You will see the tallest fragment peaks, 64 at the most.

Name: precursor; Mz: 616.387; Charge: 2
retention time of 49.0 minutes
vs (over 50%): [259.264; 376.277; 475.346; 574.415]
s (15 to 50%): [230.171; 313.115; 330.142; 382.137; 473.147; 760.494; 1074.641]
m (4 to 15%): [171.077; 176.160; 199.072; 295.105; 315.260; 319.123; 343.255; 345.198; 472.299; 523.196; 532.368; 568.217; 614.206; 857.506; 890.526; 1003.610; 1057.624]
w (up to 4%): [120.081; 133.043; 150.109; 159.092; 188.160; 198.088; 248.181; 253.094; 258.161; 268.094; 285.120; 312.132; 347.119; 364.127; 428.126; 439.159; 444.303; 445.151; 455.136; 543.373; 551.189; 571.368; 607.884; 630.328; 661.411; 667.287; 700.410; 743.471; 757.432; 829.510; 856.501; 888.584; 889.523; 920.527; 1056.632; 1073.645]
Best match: [+229.1629]-IEVEGVK[+229.1629] (prob. 0.99)
Matched intensity: 32%; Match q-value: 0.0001; Measured neutral mass: 1230.759 Da
Marked peaks: whole tag at 230.171; a1 at 315.260; b1 at 343.255; y1 at 376.277; a2 at 444.303; b2 at 472.299; y2 at 475.346; y3 at 532.368; a3 at 543.373; b3 at 571.368; y4 at 661.411; b4 at 700.410; b5 at 757.432; b6 at 856.501; y6 at 889.523

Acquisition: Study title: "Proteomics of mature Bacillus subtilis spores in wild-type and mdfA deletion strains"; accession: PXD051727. Species: Bacillus subtilis PY79. Experimental condition: strain: PY79; material: mature spores; extract: high pH reversed-phase peptide fraction; fraction: 3. Protease used: trypsin. Spectra from Orbitrap Fusion.